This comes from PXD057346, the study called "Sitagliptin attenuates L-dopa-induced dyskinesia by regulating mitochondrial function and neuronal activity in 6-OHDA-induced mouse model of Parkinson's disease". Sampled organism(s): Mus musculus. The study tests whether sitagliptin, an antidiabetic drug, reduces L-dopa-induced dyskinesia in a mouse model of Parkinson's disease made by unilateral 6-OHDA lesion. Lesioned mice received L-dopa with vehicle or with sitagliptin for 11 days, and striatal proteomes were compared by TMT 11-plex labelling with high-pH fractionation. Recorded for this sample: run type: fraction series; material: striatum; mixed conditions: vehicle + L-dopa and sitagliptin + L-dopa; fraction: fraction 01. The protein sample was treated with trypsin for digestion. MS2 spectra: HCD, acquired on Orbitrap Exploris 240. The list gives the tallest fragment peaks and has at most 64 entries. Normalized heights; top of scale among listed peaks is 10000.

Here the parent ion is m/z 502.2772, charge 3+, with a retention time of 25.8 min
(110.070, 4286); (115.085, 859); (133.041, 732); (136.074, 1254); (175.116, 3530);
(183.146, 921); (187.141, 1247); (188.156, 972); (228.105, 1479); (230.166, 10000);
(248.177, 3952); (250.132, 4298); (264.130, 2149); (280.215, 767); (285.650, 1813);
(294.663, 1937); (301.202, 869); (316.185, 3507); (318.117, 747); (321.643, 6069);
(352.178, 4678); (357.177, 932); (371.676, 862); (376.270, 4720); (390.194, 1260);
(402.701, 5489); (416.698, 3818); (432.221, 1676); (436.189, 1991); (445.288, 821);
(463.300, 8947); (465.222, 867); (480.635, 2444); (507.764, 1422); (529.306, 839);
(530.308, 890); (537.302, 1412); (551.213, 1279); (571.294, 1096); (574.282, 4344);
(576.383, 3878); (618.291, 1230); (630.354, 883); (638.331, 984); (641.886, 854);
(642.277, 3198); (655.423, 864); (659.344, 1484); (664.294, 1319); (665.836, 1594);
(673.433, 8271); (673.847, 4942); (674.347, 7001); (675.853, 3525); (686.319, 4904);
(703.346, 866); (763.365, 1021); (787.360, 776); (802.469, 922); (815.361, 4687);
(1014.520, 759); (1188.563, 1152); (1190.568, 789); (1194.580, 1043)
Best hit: M(ox)IRANTEPISK(tmt)
Probability correct: 0.99
PTMs: oxidation on M1 and a TMT 6/10/11-plex tag on K11
Precursor error: -12.2 ppm
Share of listed intensity explained: 37%
Bonds covered: 5 of 10
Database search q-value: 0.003
Protein match: Inactive tyrosine-protein kinase PEAK1 (Peak1, Q69Z38)
Location: 1149-1159
Protein's organism: Mus musculus
Labelled peaks:
(110.070, 4286) [?]; (115.085, 859) [?]; (133.041, 732) [?]; (136.074, 1254) [?]; (175.116, 3530) [?];
(183.146, 921) [?]; (187.141, 1247) [?]; (188.156, 972) [?]; (228.105, 1479) [?]; (230.166, 10000) [tag ion];
(248.177, 3952) [?]; (250.132, 4298) [?]; (264.130, 2149) [?]; (280.215, 767) [?]; (285.650, 1813) [?];
(294.663, 1937) [?]; (301.202, 869) [?]; (316.185, 3507) [?]; (318.117, 747) [?]; (321.643, 6069) [?];
(352.178, 4678) [b6++]; (357.177, 932) [?]; (371.676, 862) [?]; (376.270, 4720) [y1]; (390.194, 1260) [?];
(402.701, 5489) [?]; (416.698, 3818) [b7++]; (432.221, 1676) [?]; (436.189, 1991) [?]; (445.288, 821) [y2-H2O];
(463.300, 8947) [y2]; (465.222, 867) [b8++]; (480.635, 2444) [?]; (507.764, 1422) [?]; (529.306, 839) [?];
(530.308, 890) [?]; (537.302, 1412) [?]; (551.213, 1279) [?]; (571.294, 1096) [?]; (574.282, 4344) [?];
(576.383, 3878) [y3]; (618.291, 1230) [?]; (630.354, 883) [?]; (638.331, 984) [?]; (641.886, 854) [?];
(642.277, 3198) [?]; (655.423, 864) [y4-H2O]; (659.344, 1484) [?]; (664.294, 1319) [?]; (665.836, 1594) [?];
(673.433, 8271) [y4]; (673.847, 4942) [?]; (674.347, 7001) [?]; (675.853, 3525) [?]; (686.319, 4904) [b6-NH3];
(703.346, 866) [b6]; (763.365, 1021) [?]; (787.360, 776) [?]; (802.469, 922) [y5]; (815.361, 4687) [b7-NH3];
(1014.520, 759) [?]; (1188.563, 1152) [?]; (1190.568, 789) [?]; (1194.580, 1043) [?]